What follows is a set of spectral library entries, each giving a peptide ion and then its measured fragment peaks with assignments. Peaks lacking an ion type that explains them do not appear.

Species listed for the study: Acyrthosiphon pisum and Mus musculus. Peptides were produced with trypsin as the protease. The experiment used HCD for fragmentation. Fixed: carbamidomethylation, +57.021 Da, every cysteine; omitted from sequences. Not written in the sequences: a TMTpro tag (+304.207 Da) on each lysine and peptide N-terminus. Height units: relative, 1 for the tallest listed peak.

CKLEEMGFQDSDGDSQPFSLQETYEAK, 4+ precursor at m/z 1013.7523
120.081	0.36 immonium F;
136.076	0.52 immonium Y;
217.134	0.18 PF-CO internal;
245.129	0.18 PF internal;
258.109	0.10 QE internal;
305.215	0.25 cleaved tag;
314.150	0.26 PFS-H2O internal;
332.161	0.23 PFS internal;
451.321	1.00 y1;
522.358	0.85 y2;
570.341	0.12 b4++;
573.303	0.11 PFSLQ internal;
634.863	0.23 b5++;
651.401	0.65 y3;
700.382	0.26 b6++;
728.894	0.19 b7++;
802.430	0.21 b8++;
802.930	0.26 b8++ isotope;
814.464	0.48 y4;
866.456	0.24 b9++;
915.513	0.43 y5;
923.971	0.24 b10++;
924.472	0.34 b10++ isotope;
1025.000	0.20 b12++;
1025.502	0.33 b12++ isotope;
1044.556	0.27 y6;
1053.509	0.12 b13++;
1111.026	0.25 b14++;
1111.528	0.40 b14++ isotope;
1145.538	0.12 b15-H2O++;
1154.539	0.22 b15++;
1172.616	0.13 y7;
1209.564	0.16 b16-H2O++;
1210.067	0.39 b16-NH3++;
1218.570	0.36 b16++;
1219.072	0.65 b16++ isotope
Certainty: 99%

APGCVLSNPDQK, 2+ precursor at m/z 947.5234
305.214	0.22 cleaved tag;
348.257	0.33 a1;
376.252	1.00 b1;
451.320	0.21 y1;
527.265	0.10 PGCVL internal;
579.379	0.34 y2;
690.355	0.18 b4;
789.424	0.19 b5;
791.458	0.83 y4;
902.508	0.19 b6;
905.500	0.19 y5;
989.542	0.10 b7;
992.533	0.23 y6;
1103.585	0.23 b8;
1105.617	0.11 y7;
1518.791	0.37 y11
Certainty: 99%

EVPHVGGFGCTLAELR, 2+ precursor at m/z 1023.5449
110.071	0.11 immonium H;
175.119	0.18 y1;
207.124	0.03 PH-CO internal;
235.119	0.15 PH internal;
288.203	0.18 y2;
305.215	0.06 cleaved tag;
334.188	0.04 VPH internal;
406.263	0.12 a1;
434.257	1.00 b1;
488.283	0.03 y4;
505.331	0.22 a2;
533.326	0.72 b2;
601.367	0.03 y5;
630.378	0.03 b3;
702.414	0.03 y6;
714.354	0.03 b11-H2O++;
714.859	0.04 b11-H2O++ isotope;
739.442	0.08 a4;
757.383	0.03 y14++;
767.438	0.23 b4;
838.511	0.07 a5;
866.506	0.08 b5;
919.467	0.05 y8;
1066.537	0.03 y9;
1067.541	0.03 y9 isotope;
1123.557	0.05 y10;
1124.561	0.07 y10 isotope;
1180.579	0.32 y11;
1279.648	0.15 y12;
1416.707	0.04 y13;
1496.744	0.05 y14-NH3;
1497.736	0.09 y14-NH3 isotope;
1513.759	0.30 y14;
1612.829	0.04 y15
Certainty: 99%